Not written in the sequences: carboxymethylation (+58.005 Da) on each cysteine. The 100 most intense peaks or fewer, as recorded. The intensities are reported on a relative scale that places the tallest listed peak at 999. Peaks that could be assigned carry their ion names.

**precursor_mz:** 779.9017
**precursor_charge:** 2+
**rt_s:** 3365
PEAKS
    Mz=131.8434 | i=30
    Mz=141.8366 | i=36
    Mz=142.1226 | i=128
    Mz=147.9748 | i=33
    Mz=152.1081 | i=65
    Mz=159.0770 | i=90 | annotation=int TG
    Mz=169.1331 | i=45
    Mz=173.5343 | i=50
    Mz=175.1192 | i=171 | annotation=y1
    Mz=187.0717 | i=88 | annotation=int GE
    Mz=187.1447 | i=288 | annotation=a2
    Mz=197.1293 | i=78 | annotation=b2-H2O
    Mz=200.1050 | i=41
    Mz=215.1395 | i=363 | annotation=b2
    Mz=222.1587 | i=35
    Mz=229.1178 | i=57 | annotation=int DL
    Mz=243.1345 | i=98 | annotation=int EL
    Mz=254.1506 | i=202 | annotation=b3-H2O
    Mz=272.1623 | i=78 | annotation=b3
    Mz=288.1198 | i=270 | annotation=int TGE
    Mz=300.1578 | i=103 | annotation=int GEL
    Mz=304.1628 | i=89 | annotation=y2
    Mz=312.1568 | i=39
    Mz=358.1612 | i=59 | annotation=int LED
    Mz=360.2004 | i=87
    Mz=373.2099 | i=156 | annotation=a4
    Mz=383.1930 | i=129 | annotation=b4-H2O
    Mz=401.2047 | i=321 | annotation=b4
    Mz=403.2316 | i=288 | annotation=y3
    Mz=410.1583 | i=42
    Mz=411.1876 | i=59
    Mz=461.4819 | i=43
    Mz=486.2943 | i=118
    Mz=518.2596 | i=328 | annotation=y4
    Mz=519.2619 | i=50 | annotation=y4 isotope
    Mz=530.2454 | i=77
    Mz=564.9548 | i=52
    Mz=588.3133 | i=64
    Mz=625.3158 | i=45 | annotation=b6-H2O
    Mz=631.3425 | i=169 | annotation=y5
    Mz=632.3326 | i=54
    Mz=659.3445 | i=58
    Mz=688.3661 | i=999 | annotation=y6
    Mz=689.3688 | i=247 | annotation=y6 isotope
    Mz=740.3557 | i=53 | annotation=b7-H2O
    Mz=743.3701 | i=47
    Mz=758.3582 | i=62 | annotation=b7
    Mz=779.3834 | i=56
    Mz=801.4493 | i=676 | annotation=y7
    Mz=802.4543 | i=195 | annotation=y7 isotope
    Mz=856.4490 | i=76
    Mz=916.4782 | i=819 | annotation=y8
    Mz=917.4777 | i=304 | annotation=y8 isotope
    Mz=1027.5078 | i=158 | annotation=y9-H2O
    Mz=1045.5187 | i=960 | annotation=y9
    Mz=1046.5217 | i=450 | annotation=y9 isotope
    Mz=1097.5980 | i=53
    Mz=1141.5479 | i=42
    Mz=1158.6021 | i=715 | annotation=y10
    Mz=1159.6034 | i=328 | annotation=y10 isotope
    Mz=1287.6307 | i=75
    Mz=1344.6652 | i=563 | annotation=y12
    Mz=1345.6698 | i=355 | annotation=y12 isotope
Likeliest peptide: LTGELEDLGIDVER (0.99)
Mods: none; Formula: C66H111N17O26; Explained intensity: 87%; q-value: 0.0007; Protein match: MYH6_7 (MEDL_36678, A0A8S3SV11); Location: 1461-1474; Protein's organism: Mytilus edulis; Residues the ladder does not order: L1-T2

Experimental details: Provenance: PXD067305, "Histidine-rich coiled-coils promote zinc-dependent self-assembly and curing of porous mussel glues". Biological source: Mytilus edulis. Digest: trypsin. Instrument for these spectra: Orbitrap Fusion.